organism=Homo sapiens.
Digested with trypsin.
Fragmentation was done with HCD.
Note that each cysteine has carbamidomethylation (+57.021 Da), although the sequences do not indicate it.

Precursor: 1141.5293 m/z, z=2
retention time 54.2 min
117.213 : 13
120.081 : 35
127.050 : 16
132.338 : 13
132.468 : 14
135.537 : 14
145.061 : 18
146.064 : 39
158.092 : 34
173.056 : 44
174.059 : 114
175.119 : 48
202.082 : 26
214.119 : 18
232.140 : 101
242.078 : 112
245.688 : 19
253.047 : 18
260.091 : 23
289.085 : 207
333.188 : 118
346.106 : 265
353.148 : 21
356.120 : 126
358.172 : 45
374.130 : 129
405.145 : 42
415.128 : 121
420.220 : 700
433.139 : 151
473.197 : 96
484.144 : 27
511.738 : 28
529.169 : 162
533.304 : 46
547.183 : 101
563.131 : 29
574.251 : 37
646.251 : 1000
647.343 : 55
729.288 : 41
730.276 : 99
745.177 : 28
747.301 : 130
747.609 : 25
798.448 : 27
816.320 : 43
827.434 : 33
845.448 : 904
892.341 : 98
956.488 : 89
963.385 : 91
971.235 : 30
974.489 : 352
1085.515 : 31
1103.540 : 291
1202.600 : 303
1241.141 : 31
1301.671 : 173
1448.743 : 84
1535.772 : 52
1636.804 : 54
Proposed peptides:
#1 (ac)-MDGSNVTSFVVEEPTNISTGR 99%
Modified residues: acetylation on the N-terminus
Monoisotopic mass: 2281.0532 Da
Intensity explained: 89%
Bonds covered: 19 of 20
Taxon: Homo sapiens
Residues whose order the peaks leave open: P14-T15
Fragment matches: imm(F) = 120.081, internal GS-H2O = 127.050, internal GS = 145.061, a1 = 146.064, y1-NH3 = 158.092, internal DG = 173.056, b1 = 174.059, y1 = 175.119, internal SN = 202.082, internal NV = 214.119, y2 = 232.140, b2 = 289.085, y3 = 333.188, b3 = 346.106, internal GSNV = 358.172, internal DGSN = 374.130, a4 = 405.145, b4-H2O = 415.128, y4 = 420.220, b4 = 433.139, b5-H2O = 529.169, y5 = 533.304, b5 = 547.183, b6 = 646.251, y6 = 647.343, b7-H2O = 729.288, b7-NH3 = 730.276, b7 = 747.301, b8-H2O = 816.320, y8-H2O = 827.434, y8 = 845.448, y9-H2O = 956.488, b9-H2O = 963.385, y9 = 974.489, y10-H2O = 1085.515, y10 = 1103.540, y11 = 1202.600, y12 = 1301.671, y13 = 1448.743, y14 = 1535.772, y15 = 1636.804